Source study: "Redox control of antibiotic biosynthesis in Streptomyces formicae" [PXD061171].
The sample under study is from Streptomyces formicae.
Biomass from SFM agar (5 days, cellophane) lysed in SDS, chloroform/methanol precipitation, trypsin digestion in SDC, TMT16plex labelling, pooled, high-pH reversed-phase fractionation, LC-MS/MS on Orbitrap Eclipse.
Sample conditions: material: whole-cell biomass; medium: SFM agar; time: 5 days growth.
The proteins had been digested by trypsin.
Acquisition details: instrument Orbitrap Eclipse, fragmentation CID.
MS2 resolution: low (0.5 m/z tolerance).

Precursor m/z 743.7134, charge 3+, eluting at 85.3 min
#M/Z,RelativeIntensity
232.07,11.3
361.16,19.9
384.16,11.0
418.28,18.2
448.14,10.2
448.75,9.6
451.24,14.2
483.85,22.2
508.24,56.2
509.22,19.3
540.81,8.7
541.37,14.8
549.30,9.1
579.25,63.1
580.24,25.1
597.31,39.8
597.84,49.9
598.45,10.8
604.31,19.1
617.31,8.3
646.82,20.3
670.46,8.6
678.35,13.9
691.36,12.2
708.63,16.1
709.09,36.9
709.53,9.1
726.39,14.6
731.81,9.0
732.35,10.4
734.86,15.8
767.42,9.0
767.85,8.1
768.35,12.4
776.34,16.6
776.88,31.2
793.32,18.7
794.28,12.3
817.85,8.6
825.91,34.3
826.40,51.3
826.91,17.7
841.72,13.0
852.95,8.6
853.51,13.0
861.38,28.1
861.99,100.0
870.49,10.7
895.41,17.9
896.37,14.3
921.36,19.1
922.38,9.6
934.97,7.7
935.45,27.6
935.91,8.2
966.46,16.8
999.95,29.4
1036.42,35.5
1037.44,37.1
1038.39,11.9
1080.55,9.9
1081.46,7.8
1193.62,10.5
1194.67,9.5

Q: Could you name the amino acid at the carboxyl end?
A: Arginine [R].

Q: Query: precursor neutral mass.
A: By the relation M = (m/z − 1.00728) × 3, M is 2228.118 Da.

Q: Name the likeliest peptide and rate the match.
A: [TMTpro]-IWYQANLDQDVAFEGR
P(correct): 99%
Other candidates: n/a

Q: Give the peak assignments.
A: y2 232.07; y3 361.16; y4 508.24; y5 579.25; y6 678.35; y7 793.32; y8 921.36; y9 1036.42; y13^2+ 732.35; b1 418.28; b2 604.31; b3 767.42; b4 895.41; b5 966.46; b6 1080.55; b7 1193.62; b7^2+ 597.31; b10^2+ 776.88; b11^2+ 826.40; b12^2+ 861.38; b13^2+ 935.45; b14^2+ 999.95; y4 isotope 509.22; y5 isotope 580.24; y7 isotope 794.28; y8 isotope 922.38; b6 isotope 1081.46; b7 isotope 1194.67

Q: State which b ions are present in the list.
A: b1, b2, b3, b4, b5, b6, b7, b10, b11, b12, b13 and b14.

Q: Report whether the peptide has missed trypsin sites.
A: Missed sites: 0.